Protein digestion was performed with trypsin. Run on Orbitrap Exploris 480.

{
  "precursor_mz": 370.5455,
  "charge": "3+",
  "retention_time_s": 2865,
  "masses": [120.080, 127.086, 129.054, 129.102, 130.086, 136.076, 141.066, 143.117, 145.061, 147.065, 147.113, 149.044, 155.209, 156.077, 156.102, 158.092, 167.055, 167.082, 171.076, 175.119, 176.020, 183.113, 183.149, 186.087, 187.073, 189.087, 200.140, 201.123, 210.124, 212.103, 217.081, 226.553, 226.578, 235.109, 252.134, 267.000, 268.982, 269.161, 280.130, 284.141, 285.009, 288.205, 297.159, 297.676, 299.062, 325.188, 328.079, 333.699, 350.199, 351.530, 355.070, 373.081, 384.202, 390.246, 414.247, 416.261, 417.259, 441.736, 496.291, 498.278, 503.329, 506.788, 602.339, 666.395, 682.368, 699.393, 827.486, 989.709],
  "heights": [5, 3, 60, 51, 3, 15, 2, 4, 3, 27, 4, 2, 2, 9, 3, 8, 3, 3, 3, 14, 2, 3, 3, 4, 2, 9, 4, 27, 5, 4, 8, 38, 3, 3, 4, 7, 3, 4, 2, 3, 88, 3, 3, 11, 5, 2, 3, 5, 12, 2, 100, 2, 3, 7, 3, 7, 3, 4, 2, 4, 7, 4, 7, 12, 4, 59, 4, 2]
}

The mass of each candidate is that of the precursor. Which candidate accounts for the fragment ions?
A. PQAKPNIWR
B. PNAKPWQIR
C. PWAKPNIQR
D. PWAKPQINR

Answer B: PNAKPWQIR. Ion matches (b and y): 3 for A, 10 for B, 4 for C and 3 for D.

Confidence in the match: 99%
Peak identities:
y1-NH3	158.092
y1	175.119
b2	212.103
y2	288.205
y5(2+)	350.199
y6(2+)	414.247
y3	416.261
y8-NH3(2+)	498.278
y8(2+)	506.788
y4	602.339
y5-NH3	682.368
y5	699.393
y6	827.486